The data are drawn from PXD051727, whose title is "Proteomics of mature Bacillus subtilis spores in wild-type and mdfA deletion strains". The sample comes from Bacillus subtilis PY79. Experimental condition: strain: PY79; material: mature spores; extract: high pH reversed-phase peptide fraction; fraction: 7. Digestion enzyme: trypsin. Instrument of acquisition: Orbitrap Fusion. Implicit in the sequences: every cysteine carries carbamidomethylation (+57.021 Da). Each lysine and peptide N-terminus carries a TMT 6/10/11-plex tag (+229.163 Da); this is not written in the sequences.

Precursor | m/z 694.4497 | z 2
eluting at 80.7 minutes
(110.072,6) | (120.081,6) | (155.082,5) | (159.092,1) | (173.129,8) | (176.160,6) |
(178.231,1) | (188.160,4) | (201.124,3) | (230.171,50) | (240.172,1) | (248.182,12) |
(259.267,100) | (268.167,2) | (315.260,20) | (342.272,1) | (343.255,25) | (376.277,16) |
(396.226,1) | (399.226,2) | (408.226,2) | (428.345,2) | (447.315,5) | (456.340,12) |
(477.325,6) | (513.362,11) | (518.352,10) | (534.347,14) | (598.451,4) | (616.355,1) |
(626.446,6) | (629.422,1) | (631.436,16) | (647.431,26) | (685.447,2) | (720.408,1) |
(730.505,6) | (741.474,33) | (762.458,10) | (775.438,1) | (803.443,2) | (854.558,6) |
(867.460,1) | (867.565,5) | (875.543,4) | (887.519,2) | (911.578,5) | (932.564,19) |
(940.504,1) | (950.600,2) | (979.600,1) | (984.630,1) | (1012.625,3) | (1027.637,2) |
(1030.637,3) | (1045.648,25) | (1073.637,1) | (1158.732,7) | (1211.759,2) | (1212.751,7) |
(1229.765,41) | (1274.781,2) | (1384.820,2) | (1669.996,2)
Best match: ILGLDLGTK
Confidence in the match: 99%
Could also be: n/a
PTMs: only the fixed ones
Formula: C58[13C]8H116N12[15N]2O17
Monoisotopic mass: 1386.8852 Da
Mass error: -0.3 ppm
Annotation:
(110.072,6) = ? | (120.081,6) = ? | (155.082,5) = ? | (159.092,1) = ? | (173.129,8) = ? | (176.160,6) = ? |
(178.231,1) = ? | (188.160,4) = ? | (201.124,3) = ? | (230.171,50) = whole tag | (240.172,1) = ? | (248.182,12) = ? |
(259.267,100) = ? | (268.167,2) = ? | (315.260,20) = a1 | (342.272,1) = ? | (343.255,25) = b1 | (376.277,16) = y1 |
(396.226,1) = ? | (399.226,2) = internal-LGLD | (408.226,2) = ? | (428.345,2) = a2 | (447.315,5) = ? | (456.340,12) = b2 |
(477.325,6) = y2 | (513.362,11) = b3 | (518.352,10) = ? | (534.347,14) = y3 | (598.451,4) = a4 | (616.355,1) = ? |
(626.446,6) = b4 | (629.422,1) = y4-18 | (631.436,16) = ? | (647.431,26) = y4 | (685.447,2) = precursor-18^2+ | (720.408,1) = ? |
(730.505,6) = ? | (741.474,33) = b5 | (762.458,10) = y5 | (775.438,1) = ? | (803.443,2) = ? | (854.558,6) = b6 |
(867.460,1) = ? | (867.565,5) = ? | (875.543,4) = y6 | (887.519,2) = ? | (911.578,5) = b7 | (932.564,19) = y7 |
(940.504,1) = ? | (950.600,2) = ? | (979.600,1) = ? | (984.630,1) = a8 | (1012.625,3) = b8 | (1027.637,2) = y8-18 |
(1030.637,3) = ? | (1045.648,25) = y8 | (1073.637,1) = ? | (1158.732,7) = ? | (1211.759,2) = ? | (1212.751,7) = ? |
(1229.765,41) = ? | (1274.781,2) = ? | (1384.820,2) = ? | (1669.996,2) = ?